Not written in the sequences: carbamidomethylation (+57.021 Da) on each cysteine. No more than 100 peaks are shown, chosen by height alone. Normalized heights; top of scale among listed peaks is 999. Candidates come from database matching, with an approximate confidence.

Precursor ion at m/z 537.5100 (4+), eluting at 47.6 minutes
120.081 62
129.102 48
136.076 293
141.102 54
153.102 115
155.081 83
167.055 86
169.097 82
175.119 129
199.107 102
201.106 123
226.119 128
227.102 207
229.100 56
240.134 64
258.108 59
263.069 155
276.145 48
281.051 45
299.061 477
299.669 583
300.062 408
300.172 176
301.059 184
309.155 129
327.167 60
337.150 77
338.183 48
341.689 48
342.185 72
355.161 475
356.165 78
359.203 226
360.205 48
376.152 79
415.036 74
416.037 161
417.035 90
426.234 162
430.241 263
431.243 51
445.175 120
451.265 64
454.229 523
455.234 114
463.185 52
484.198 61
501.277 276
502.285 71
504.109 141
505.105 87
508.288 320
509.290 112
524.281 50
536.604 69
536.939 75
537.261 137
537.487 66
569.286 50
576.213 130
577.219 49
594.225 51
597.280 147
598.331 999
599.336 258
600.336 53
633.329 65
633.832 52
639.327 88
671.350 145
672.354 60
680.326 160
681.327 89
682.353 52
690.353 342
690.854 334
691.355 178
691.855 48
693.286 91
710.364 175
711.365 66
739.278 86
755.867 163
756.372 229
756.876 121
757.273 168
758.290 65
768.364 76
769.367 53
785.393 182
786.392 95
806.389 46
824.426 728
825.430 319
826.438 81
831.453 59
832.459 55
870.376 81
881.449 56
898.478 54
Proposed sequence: DM(ox)ISMYLPGAEVPEPAAPSR
Chance of being right: 0.99
Formula: C93H147N23O31S2; Calculated mass: 2146.0075 Da; Precursor error: +1.6 ppm; Intensity explained: 48%; Bonds covered: 11 of 19; Protein: Transcription factor SOX-2 (SOX2, P48431); Organism: Homo sapiens; Measured neutral mass: 2146.011 Da
Labelled peaks:
| m/z | ion |
|---|---|
| 598.33 | y6 |
| 824.43 | y8 |
| 299.67 | y6++ |
| 454.23 | int PGAEV |
| 355.16 | int PGAE |
| 825.43 | y8 isotope |
| 136.08 | imm(Y) |
| 501.28 | y5 |
| 430.24 | y4 |
| 599.34 | y6 isotope |
| 359.20 | y3 |
| 300.17 | y6++ isotope |
| 263.07 | b2 |
| 576.21 | b5-H2O |
| 175.12 | y1 |
| 226.12 | int PGA |
| 445.18 | b4-H2O |
| 455.23 | int PGAEV isotope |
| 693.29 | b6-CH4SO |
| 639.33 | y13++ |
| 739.28 | b6-H2O |
| 826.44 | y8 2nd isotope |
| 870.38 | b7 |
| 376.15 | b3 |
| 356.17 | int PGAE isotope |
| 502.29 | y5 isotope |
| 240.13 | int PAA |
| 327.17 | int AAPS |
| 258.11 | int GAE |
| 600.34 | y6 2nd isotope |
| 463.19 | b4 |
| 594.23 | b5 |
| 431.24 | y4 isotope |
| 577.22 | b5-H2O isotope |
| 360.21 | y3 isotope |

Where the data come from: The sample was taken from Homo sapiens. The peptides come from proteins digested with trypsin. Fragmentation mode: HCD.